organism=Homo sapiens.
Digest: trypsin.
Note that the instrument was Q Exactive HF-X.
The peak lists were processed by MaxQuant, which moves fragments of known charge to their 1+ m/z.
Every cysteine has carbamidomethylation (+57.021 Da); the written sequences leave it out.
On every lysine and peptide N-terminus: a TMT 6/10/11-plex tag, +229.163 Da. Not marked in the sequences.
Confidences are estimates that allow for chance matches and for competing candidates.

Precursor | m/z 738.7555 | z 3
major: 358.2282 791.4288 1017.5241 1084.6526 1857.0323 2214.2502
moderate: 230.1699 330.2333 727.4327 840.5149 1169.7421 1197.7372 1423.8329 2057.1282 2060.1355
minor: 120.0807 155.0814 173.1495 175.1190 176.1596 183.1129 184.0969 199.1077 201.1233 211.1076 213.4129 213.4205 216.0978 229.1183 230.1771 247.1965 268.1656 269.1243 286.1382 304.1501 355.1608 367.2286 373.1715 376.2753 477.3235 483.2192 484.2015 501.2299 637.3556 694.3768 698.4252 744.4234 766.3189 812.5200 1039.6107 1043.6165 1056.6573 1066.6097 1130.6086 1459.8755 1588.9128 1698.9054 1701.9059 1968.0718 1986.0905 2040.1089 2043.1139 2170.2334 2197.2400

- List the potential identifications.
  {"QPGNTKIPEPGCTK": "secure"}

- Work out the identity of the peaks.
  376.2753 [y1 +K], 477.3235 [y2 +T], 637.3556 [y3 +C], 694.3768 [y4 +G], 791.4288 [y5 +P], 1017.5241 [y7 +PE], 1130.6086 [y8 +I], 1588.9128 [y10 +TK], 1857.0323 [y13 +PGN], 358.2282 [b1 +Q], 1084.6526 [b6], 1197.7372 [b7 +I], 1423.8329 [b9 +PE], 330.2333 [a1], 1056.6573 [a6], 1169.7421 [a7], 2214.2502 [p], 155.0814 [internal PG], 216.0978 [internal NT], 269.1243 [internal PGN], 727.4327 [internal PGNTK], 840.5149 [internal PGNTKI], 230.1699 [cleaved tag]

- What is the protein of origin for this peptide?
  Small proline-rich protein 3 (SPRR3, Q9UBC9), residues 47 to 60.